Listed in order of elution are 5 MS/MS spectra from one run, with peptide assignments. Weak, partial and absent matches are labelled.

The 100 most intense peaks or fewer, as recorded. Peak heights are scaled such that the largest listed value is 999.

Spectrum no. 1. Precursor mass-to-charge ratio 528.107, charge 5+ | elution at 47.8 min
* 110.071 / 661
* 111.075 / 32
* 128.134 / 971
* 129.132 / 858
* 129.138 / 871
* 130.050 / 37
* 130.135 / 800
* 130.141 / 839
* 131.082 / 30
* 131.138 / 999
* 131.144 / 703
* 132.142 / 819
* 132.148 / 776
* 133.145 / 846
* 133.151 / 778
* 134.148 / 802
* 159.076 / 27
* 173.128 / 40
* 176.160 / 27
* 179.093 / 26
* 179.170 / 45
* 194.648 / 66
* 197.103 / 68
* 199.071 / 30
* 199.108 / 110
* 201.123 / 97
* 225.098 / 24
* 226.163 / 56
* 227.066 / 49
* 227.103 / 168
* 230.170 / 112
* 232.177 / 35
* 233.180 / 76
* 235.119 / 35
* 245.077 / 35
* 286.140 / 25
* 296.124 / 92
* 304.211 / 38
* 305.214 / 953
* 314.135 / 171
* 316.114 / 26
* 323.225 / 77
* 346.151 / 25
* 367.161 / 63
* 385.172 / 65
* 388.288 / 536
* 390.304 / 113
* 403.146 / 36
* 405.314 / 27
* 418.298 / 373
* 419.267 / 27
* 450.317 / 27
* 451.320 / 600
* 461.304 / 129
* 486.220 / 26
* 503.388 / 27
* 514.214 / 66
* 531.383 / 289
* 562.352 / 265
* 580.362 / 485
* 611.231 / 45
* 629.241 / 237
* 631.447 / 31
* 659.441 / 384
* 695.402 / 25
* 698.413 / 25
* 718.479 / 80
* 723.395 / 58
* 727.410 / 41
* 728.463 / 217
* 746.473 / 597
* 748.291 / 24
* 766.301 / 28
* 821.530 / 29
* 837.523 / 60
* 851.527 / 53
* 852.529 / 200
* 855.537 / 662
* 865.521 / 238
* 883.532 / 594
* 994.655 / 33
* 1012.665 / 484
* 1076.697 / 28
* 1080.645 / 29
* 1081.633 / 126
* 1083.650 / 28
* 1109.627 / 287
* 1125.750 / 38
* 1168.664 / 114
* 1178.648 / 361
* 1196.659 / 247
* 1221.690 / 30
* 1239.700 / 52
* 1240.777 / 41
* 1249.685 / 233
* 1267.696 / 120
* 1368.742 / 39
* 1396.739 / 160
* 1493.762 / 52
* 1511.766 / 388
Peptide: (+304.21)-LIQSHPESAEDLK(+304.21)EK(+304.21) (near certain, 99%)
Molecular formula: C98[13C]21H197N23[15N]6O36
Fragment annotation: y1 = 451.320; y1^2 = 226.163; y2 = 580.362; y3 = 1012.665; y4 = 1125.750; y5 = 1240.777; b1 = 418.298; b2 = 531.383; b3 = 659.441; b4 = 746.473; b5 = 883.532; b7 = 1109.627; b8 = 1196.659; b9 = 1267.696; b10 = 1396.739; b11 = 1511.766; y2-18 = 562.352; y3-18 = 994.655; b4-18 = 728.463; b5-18 = 865.521; b8-18 = 1178.648; b9-18 = 1249.685; b11-18 = 1493.762; a1 = 390.304; a2 = 503.388; a3 = 631.447; a4 = 718.479; a5 = 855.537; a7 = 1081.633; a8 = 1168.664; a9 = 1239.700; a10 = 1368.742; int SA-28 = 131.082; int SA = 159.076; int SH-28 = 197.103; int PE-28 = 199.108; int SH = 225.098; int ED-18 = 227.066; int PE = 227.103; int HP = 235.119; int ED = 245.077; int PES-18 = 296.124; int PES = 314.135; int AED = 316.114; int PESA = 385.172; int SAED = 403.146; int PESAE = 514.214; int PESAED = 629.241; immonium H = 110.071; tag ion = 305.214; tag reporter = 128.134; tag reporter = 129.132; tag reporter = 129.138; tag reporter = 130.135; tag reporter = 130.141; tag reporter = 131.138; tag reporter = 131.144; tag reporter = 132.142; tag reporter = 132.148; tag reporter = 133.145; tag reporter = 133.151; tag reporter = 134.148; immonium H 13C = 111.075

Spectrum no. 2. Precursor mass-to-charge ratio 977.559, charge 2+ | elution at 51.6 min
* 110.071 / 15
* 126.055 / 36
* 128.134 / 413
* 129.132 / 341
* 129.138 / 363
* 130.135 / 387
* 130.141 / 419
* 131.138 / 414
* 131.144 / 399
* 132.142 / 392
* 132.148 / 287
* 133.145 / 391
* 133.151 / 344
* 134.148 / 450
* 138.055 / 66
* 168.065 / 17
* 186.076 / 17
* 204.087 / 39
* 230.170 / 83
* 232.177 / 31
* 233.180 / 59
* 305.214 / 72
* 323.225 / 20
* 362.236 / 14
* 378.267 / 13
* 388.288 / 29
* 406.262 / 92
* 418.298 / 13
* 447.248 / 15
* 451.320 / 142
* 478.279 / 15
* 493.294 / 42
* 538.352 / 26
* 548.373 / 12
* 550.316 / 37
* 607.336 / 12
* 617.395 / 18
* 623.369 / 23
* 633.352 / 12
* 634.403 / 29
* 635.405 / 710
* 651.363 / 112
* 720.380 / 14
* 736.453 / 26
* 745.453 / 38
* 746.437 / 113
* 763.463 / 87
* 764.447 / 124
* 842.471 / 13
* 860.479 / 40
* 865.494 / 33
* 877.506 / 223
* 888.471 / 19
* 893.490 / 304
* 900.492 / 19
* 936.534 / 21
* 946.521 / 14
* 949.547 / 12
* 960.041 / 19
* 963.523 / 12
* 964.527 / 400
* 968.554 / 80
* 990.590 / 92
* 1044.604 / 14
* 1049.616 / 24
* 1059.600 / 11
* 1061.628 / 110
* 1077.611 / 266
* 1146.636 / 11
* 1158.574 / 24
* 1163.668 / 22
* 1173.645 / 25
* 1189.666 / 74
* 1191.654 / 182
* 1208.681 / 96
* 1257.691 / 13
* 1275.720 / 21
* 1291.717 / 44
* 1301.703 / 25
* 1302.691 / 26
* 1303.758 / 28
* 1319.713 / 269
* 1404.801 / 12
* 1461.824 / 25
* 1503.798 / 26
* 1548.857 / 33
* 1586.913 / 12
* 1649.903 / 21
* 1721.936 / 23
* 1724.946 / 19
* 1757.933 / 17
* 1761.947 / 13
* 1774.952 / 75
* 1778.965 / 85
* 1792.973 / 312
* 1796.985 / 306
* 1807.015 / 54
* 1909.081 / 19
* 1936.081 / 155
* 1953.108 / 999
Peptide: (+304.21)-TSGTLEAINQPSK(+304.21) (near certain, 99%)
Molecular formula: C72[13C]14H146N18[15N]4O28
Fragment annotation: y1 = 451.320; y2 = 538.352; y3 = 635.405; y4 = 763.463; y5 = 877.506; y6 = 990.590; y7 = 1061.628; y9 = 1303.758; y10 = 1404.801; y11 = 1461.824; y12 = 1548.857; b1 = 406.262; b2 = 493.294; b3 = 550.316; b4 = 651.363; b5 = 764.447; b6 = 893.490; b7 = 964.527; b8 = 1077.611; b9 = 1191.654; b10 = 1319.713; b12 = 1503.798; y3-18 = 617.395; y4-18 = 745.453; y5-17 = 860.479; y7-17 = 1044.604; b4-18 = 633.352; b5-18 = 746.437; b7-18 = 946.521; b8-18 = 1059.600; b9-18 = 1173.645; b10-18 = 1301.703; b10-17 = 1302.691; a1 = 378.267; a4 = 623.369; a5 = 736.453; a6 = 865.494; a7 = 936.534; a8 = 1049.616; a10 = 1291.717; prec-18^2 = 968.554; tag ion = 305.214; tag reporter = 128.134; tag reporter = 129.132; tag reporter = 129.138; tag reporter = 130.135; tag reporter = 130.141; tag reporter = 131.138; tag reporter = 131.144; tag reporter = 132.142; tag reporter = 132.148; tag reporter = 133.145; tag reporter = 133.151; tag reporter = 134.148

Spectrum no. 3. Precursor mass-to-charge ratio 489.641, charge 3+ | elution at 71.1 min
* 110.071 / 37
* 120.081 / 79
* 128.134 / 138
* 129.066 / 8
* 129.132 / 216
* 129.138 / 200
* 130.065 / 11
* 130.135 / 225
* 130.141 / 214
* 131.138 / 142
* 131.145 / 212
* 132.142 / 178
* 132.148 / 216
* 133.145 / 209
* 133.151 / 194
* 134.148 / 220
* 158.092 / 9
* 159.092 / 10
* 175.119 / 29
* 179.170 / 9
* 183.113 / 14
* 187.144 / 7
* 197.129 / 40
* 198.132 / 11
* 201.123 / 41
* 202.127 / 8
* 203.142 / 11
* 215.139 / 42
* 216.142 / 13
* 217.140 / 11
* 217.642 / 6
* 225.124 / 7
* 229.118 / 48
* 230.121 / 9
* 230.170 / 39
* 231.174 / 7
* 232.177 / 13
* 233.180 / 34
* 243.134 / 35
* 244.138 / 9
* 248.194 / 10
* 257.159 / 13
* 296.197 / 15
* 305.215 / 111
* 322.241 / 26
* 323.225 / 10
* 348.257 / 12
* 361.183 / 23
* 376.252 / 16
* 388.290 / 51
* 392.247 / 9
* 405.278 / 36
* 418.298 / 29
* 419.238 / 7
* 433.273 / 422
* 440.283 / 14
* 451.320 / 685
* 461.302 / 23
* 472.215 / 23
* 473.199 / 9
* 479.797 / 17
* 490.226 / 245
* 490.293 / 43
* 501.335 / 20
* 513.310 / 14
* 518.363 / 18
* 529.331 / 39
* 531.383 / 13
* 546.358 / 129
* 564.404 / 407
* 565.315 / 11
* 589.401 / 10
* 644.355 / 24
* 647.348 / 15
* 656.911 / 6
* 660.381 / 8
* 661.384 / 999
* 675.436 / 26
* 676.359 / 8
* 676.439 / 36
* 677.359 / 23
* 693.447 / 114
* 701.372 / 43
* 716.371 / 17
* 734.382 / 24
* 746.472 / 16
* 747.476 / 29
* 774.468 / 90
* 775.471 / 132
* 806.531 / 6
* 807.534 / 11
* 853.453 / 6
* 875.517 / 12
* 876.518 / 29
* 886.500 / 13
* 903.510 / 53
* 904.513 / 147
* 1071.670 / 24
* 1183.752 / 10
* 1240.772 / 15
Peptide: (+304.21)-QLDLELK(+304.21) (likely, 70%) / (+304.21)-QLDIELK(+304.21) (long shot, 25%)
Mass alone cannot separate the I and L versions.
Fragment annotation (best match): y1 = 451.320; y2 = 564.404; y3 = 693.447; y4 = 806.531; b1 = 433.273; b2 = 546.358; b3 = 661.384; b4 = 774.468; b5 = 903.510; y3-18 = 675.436; b2-17 = 529.331; b3-17 = 644.355; a1 = 405.278; a2 = 518.363; a4 = 746.472; a5 = 875.517; int LD-28 = 201.123; int LE-28 = 215.139; int LE-18 = 225.124; int LD = 229.118; int LE = 243.134; tag ion = 305.215; tag reporter = 128.134; tag reporter = 129.132; tag reporter = 129.138; tag reporter = 130.135; tag reporter = 130.141; tag reporter = 131.138; tag reporter = 131.145; tag reporter = 132.142; tag reporter = 132.148; tag reporter = 133.145; tag reporter = 133.151; tag reporter = 134.148; int LD-28 13C = 202.127; int LE-28 13C = 216.142; int LD 13C = 230.121; int LE 13C = 244.138

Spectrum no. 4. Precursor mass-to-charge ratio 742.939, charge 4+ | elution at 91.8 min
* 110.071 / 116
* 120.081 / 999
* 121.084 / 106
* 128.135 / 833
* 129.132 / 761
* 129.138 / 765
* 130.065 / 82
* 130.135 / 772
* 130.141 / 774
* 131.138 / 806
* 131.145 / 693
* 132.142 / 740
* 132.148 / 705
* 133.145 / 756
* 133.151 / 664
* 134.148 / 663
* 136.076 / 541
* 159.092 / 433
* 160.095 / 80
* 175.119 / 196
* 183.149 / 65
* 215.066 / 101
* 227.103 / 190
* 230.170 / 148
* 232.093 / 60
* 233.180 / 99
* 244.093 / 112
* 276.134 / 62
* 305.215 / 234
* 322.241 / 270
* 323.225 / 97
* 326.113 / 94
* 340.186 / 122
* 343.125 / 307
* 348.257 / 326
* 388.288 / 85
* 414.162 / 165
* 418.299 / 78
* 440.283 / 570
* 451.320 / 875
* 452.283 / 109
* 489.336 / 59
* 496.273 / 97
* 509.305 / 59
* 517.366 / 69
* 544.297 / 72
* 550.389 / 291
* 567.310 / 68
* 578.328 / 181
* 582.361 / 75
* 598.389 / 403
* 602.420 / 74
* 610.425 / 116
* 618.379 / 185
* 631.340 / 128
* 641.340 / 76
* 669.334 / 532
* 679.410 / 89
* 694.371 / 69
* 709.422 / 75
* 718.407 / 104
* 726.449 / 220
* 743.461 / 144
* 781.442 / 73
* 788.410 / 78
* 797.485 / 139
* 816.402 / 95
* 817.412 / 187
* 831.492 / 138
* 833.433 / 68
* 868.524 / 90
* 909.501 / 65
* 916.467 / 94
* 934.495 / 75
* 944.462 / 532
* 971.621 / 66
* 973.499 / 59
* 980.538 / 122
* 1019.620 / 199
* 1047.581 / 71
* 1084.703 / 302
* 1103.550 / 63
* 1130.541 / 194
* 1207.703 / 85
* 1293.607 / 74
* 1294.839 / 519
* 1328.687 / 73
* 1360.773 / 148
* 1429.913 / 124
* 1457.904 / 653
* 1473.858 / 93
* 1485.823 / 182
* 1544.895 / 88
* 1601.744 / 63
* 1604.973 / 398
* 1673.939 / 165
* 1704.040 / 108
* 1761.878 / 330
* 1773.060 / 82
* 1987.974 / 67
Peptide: (+304.21)-K(+304.21)FSLPLYFVSAADGTNVVK(+304.21) (very likely, 95%)
Molecular formula: C121[13C]21H225N25[15N]6O36
Fragment annotation: y1 = 451.320; y2 = 550.389; b3 = 971.621; b4 = 1084.703; b6 = 1294.839; b7 = 1457.904; b8 = 1604.973; b9 = 1704.040; y6-18^2 = 452.283; b10-18 = 1773.060; a7 = 1429.913; int ADG = 244.093; immonium F = 120.081; immonium Y = 136.076; tag ion = 305.215; tag reporter = 128.135; tag reporter = 129.132; tag reporter = 129.138; tag reporter = 130.135; tag reporter = 130.141; tag reporter = 131.138; tag reporter = 131.145; tag reporter = 132.142; tag reporter = 132.148; tag reporter = 133.145; tag reporter = 133.151; tag reporter = 134.148; immonium F 13C = 121.084
Looks chimeric with: (+304.21)-LAEYQAYIDFEMK(+304.21) (3+, m/z 743.73): b2 = 489.336; y2 = 582.361; b3 = 618.379; b4 = 781.442; b5 = 909.501; y5 = 973.499; b6 = 980.538

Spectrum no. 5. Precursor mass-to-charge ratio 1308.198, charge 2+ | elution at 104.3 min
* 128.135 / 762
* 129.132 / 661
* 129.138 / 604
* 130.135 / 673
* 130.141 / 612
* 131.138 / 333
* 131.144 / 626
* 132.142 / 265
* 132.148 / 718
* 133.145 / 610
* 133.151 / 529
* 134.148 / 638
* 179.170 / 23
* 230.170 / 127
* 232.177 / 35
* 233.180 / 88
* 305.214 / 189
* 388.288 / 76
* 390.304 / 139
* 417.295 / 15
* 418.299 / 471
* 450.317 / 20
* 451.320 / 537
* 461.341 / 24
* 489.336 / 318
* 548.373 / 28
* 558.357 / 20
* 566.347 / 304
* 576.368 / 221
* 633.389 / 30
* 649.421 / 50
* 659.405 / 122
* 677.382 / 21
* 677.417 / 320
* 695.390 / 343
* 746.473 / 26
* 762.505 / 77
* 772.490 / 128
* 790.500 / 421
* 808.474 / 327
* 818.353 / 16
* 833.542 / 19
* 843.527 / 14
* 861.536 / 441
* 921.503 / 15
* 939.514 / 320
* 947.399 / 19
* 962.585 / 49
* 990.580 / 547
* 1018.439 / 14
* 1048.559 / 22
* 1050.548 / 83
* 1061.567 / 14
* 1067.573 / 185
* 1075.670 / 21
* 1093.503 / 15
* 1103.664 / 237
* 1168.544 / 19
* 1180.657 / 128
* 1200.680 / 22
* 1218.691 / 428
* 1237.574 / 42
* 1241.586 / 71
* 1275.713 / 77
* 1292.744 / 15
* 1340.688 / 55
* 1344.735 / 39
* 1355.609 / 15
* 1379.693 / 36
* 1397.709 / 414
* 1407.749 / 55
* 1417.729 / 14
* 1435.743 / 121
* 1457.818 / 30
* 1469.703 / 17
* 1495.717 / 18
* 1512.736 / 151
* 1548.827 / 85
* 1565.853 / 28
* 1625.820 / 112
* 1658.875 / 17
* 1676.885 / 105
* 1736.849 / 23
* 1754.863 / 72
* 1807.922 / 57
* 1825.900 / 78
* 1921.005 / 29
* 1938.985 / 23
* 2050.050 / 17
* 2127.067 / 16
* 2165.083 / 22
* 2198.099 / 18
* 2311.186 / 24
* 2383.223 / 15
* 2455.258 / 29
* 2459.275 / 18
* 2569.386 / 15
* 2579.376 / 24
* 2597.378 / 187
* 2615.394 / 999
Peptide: (+304.21)-LASTLAELDGC(+57.02)LQMLEDK(+304.21) (near certain, 99%)
Molecular formula: C100[13C]14H193N23[15N]4O37S2
Fragment annotation: y1 = 451.320; y2 = 566.347; y3 = 695.390; y4 = 808.474; y5 = 939.514; y6 = 1067.573; y7 = 1180.657; y8 = 1340.688; y9 = 1397.709; y10 = 1512.736; y11 = 1625.820; y12 = 1754.863; y13 = 1825.900; y14 = 1938.985; y16 = 2127.067; y17 = 2198.099; b1 = 418.299; b2 = 489.336; b3 = 576.368; b4 = 677.417; b5 = 790.500; b6 = 861.536; b7 = 990.580; b8 = 1103.664; b9 = 1218.691; b10 = 1275.713; b11 = 1435.743; b12 = 1548.827; b13 = 1676.885; b14 = 1807.922; b15 = 1921.005; b16 = 2050.050; b17 = 2165.083; y3-18 = 677.382; y5-18 = 921.503; y6-17 = 1050.548; y9-18 = 1379.693; y10-17 = 1495.717; y12-18 = 1736.849; b3-18 = 558.357; b4-18 = 659.405; b5-18 = 772.490; b6-18 = 843.527; b9-18 = 1200.680; b11-18 = 1417.729; b13-18 = 1658.875; a1 = 390.304; a2 = 461.341; a3 = 548.373; a4 = 649.421; a5 = 762.505; a6 = 833.542; a7 = 962.585; a8 = 1075.670; a11 = 1407.749; prec = 2615.394; tag ion = 305.214; tag reporter = 128.135; tag reporter = 129.132; tag reporter = 129.138; tag reporter = 130.135; tag reporter = 130.141; tag reporter = 131.138; tag reporter = 131.144; tag reporter = 132.142; tag reporter = 132.148; tag reporter = 133.145; tag reporter = 133.151; tag reporter = 134.148

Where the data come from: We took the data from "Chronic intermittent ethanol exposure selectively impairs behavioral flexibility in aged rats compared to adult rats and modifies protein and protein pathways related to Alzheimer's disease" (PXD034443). The biological source of the sample is Rattus norvegicus. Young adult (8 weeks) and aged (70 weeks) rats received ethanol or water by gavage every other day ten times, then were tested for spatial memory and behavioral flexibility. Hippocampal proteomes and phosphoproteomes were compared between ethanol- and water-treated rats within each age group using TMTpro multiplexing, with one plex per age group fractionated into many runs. Sample conditions: material: hippocampus; time: aged (70 weeks old at start); tmt mix: ethanol gavage and water gavage rats; fraction: 3. Proteolysis: trypsin. Mass spectrometer used: Q Exactive HF.